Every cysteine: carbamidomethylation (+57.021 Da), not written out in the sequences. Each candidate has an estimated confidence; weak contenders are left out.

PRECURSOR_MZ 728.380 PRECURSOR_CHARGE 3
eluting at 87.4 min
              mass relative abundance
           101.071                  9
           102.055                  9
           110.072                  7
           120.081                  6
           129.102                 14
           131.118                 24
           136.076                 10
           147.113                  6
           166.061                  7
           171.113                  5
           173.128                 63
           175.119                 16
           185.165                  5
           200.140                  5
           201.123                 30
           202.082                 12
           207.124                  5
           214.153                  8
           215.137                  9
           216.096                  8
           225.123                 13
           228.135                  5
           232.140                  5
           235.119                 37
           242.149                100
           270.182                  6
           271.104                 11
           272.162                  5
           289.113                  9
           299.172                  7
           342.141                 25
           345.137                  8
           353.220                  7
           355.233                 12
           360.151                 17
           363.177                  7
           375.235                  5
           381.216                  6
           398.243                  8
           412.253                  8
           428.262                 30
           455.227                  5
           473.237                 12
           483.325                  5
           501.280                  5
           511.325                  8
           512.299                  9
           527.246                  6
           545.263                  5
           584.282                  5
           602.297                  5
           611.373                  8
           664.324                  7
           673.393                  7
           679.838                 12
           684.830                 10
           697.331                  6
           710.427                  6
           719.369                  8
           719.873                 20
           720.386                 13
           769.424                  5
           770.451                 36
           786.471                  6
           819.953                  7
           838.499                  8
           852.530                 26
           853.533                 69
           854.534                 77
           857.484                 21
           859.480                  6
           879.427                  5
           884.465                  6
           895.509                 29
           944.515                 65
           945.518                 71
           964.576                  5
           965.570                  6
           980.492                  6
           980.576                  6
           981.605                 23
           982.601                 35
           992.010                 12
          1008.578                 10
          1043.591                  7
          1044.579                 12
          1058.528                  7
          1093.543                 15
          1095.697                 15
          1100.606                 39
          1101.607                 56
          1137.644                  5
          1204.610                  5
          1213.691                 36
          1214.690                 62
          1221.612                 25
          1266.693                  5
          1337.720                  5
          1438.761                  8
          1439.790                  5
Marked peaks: 175.119 y1; 375.235 y3; 512.299 y4; 611.373 y5; 710.427 y6; 838.499 y8; 895.509 y9; 1008.578 y10; 1137.644 y11; 1266.693 y12; 1337.720 y13; 1438.761 y14; 719.873 y14^2+; 769.424 y15^2+; 819.953 y16^2+; 884.465 y17^2+; 992.010 y19^2+; 201.123 b2; 545.263 b5; 527.246 b5-H2O; 173.128 a2; 102.055 E immonium; 110.072 H immonium
Proposed sequence: TVTNETVTAEELGGAVVHTVR
Reliability: 99%
Modified residues: none
Chemical formula: C92H155N27O34
Calculated mass: 2182.1230 Da
Backbone bonds with an ion: 16 of 20
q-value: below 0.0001
Observed mass: 2182.118 Da
Order taken from the database: T1-V2, T3-N4, G14-A15, T19-V20
Probably mixed in: LQLGVSSPSVQALR/2 at m/z 727.92, with 242.149 b2; 355.233 b3; 412.253 b4; 511.325 b5; 770.451 y7; 857.484 y8; 944.515 y9; 1100.606 y11; 1213.691 y12

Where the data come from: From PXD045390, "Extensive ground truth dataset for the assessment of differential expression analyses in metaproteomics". The proteins underwent trypsin digestion. Fragmentation: HCD; instrument: Orbitrap Exploris 480.